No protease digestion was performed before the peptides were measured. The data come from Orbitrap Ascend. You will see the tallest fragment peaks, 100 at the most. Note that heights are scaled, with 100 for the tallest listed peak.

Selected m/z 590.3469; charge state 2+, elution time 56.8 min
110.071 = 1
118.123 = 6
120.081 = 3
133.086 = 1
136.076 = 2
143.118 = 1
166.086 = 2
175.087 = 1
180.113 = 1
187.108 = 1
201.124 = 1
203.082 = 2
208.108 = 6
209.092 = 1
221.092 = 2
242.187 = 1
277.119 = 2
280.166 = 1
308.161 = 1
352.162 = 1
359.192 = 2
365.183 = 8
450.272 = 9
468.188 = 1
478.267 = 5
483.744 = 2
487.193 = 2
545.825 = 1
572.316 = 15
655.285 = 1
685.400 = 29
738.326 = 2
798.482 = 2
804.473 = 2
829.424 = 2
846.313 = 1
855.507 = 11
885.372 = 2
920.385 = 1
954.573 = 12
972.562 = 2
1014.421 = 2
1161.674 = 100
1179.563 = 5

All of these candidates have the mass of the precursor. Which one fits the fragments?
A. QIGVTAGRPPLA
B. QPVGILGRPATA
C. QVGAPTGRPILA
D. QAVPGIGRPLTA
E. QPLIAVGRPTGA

B, i.e. QPVGILGRPATA. The b and y ion matches total 1 for A, 7 for B, 1 for C, 1 for D and 2 for E.

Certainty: 99%
Ion assignments: b2-H2O = 208.108, b2-NH3 = 209.092, b3-NH3 = 308.161, y4 = 359.192, b4-NH3 = 365.183, b5-NH3 = 478.267, b11(2+) = 545.825, y6 = 572.316, y7 = 685.400, y8 = 798.482, b8-NH3 = 804.473, y9 = 855.507, y10 = 954.573, b10-NH3 = 972.562